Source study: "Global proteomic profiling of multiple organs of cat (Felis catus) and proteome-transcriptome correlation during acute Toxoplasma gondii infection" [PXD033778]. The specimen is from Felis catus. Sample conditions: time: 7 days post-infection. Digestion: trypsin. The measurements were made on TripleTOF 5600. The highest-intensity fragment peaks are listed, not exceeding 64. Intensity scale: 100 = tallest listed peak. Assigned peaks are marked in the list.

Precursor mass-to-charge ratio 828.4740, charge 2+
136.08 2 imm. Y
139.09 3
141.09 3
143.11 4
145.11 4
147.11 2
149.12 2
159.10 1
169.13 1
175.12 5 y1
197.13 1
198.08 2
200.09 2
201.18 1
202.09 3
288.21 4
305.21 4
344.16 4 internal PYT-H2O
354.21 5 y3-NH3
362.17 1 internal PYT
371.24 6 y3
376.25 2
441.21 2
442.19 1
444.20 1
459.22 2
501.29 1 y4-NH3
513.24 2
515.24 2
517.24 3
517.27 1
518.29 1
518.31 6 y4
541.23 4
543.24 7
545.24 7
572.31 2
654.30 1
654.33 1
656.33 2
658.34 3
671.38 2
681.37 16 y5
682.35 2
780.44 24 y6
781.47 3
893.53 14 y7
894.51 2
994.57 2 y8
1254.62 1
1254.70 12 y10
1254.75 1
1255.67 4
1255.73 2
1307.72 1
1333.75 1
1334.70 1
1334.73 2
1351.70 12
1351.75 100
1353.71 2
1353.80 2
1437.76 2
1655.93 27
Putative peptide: [iTRAQ8plex]-PPYTIVYFPVR 99%
Modified residues: an iTRAQ 8-plex tag on the N-terminus
Molecular formula: C75[13C]7H122N17[15N]O18
Backbone bonds with an ion: 8 of 10
From protein: glutathione transferase (GSTP1, A0ABI7Z468)
Location: 127-137